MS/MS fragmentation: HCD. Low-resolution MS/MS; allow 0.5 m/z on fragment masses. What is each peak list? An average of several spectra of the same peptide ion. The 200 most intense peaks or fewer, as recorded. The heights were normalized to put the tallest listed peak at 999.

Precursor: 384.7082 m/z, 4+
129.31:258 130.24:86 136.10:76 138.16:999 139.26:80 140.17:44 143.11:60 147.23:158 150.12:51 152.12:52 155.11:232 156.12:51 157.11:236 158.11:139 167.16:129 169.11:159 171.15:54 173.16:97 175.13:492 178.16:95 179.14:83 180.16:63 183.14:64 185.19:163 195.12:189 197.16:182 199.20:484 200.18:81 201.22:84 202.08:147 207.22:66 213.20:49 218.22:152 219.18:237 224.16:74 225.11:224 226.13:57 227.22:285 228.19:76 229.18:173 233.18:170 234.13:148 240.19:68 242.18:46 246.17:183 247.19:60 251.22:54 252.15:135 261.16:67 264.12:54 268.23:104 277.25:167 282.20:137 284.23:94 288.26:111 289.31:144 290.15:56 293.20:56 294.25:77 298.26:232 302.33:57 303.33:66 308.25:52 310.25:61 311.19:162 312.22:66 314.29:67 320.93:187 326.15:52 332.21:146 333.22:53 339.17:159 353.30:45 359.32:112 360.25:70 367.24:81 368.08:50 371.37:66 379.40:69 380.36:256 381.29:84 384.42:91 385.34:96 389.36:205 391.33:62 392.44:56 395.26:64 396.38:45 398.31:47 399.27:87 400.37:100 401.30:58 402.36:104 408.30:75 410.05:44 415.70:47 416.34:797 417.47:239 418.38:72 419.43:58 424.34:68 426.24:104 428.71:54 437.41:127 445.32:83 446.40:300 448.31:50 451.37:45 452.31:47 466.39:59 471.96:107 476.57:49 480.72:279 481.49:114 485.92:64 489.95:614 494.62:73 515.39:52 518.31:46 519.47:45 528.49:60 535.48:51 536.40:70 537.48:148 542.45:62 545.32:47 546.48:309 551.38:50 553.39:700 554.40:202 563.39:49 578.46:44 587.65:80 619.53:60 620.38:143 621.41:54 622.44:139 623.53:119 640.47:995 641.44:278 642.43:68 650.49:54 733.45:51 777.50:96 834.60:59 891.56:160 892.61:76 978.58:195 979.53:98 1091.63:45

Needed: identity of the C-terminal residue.
Arginine, i.e. R.

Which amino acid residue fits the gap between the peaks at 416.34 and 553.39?
Peak-to-peak difference 137.05; matches histidine (H), residue mass 137.06.

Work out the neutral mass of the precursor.
Take the m/z, subtract 1.00728, multiply what remains by 4, and you get 1534.804 Da.

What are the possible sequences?
ILAM[+15.9949]LSGGHSHGIAR
Assignment confidence: 0.99

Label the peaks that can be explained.
y(1) at 175.13, a(2) at 199.20, b(2) at 227.22, y(2)-NH3 at 229.18, y(2) at 246.17, y(5)(2+) at 277.25, b(3) at 298.26, y(3) at 359.32, y(7)(2+) at 389.36, y(4)-H2O at 398.31, y(4)-NH3 at 399.27, y(4) at 416.34, y(4) M+1 at 417.47, y(9)-H2O(2+) or y(13)(3+) at 437.41, b(4) at 445.32, y(9)(2+) at 446.40, y(10)(2+) at 489.95, y(5)-NH3 at 536.40, y(11)(2+) at 546.48, y(5) at 553.39, y(5) M+1 at 554.40, y(6)-H2O at 622.44, y(6) at 640.47, y(6) M+1 at 641.44, y(7) at 777.50, y(9) at 891.56, y(9) M+1 at 892.61, y(10) at 978.58, y(10) M+1 at 979.53, y(11) at 1091.63

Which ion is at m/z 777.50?
What appears at m/z 777.50 is y(7), namely the last 7 residues (HSHGIAR), charge 1+.